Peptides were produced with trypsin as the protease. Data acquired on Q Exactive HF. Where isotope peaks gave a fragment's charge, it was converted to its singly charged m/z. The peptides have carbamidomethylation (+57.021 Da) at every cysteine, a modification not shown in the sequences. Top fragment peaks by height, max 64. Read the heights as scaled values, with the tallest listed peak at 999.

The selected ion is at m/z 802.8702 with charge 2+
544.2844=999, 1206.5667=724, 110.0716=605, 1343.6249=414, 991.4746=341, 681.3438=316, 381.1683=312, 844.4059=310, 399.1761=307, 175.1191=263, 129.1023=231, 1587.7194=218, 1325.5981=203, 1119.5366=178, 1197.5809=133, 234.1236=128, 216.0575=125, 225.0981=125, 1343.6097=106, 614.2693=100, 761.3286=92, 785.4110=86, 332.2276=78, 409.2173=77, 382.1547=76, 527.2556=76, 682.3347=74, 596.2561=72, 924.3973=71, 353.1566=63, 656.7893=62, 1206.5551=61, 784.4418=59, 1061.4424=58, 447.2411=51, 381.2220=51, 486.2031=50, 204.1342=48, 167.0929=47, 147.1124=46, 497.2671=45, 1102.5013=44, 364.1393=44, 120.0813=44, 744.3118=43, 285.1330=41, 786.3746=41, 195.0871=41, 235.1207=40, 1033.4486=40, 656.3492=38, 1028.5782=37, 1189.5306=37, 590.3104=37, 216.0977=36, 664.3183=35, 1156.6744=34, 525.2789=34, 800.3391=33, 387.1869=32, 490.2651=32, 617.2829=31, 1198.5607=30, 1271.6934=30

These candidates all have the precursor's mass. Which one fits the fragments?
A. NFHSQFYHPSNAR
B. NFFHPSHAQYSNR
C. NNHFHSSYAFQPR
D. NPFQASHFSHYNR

(A)
Matched fragment ions of the b and y series: 14 for A, 2 for B, 1 for C and 1 for D.

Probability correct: 0.99
Ions assigned: 110.0716 [imm H] | 120.0813 [imm F] | 175.1191 [y1] | 216.0977 [int SQ] | 225.0981 [int HS] | 234.1236 [a2] | 235.1207 [int HP] | 285.1330 [int FH] | 353.1566 [int HSQ] | 381.1683 [b6(2+)] | 382.1547 [b3-NH3] | 399.1761 [b3] | 486.2031 [b4] | 527.2556 [y5-NH3] | 544.2844 [y5] | 596.2561 [b5-H2O] | 614.2693 [b5] | 664.3183 [y6-NH3] | 681.3438 [y6] | 744.3118 [b6-NH3] | 761.3286 [b6] | 844.4059 [y7] | 924.3973 [b7] | 991.4746 [y8] | 1102.5013 [y9-NH3] | 1119.5366 [y9] | 1189.5306 [y10-NH3] | 1206.5667 [y10] | 1325.5981 [y11-H2O] | 1343.6249 [y11]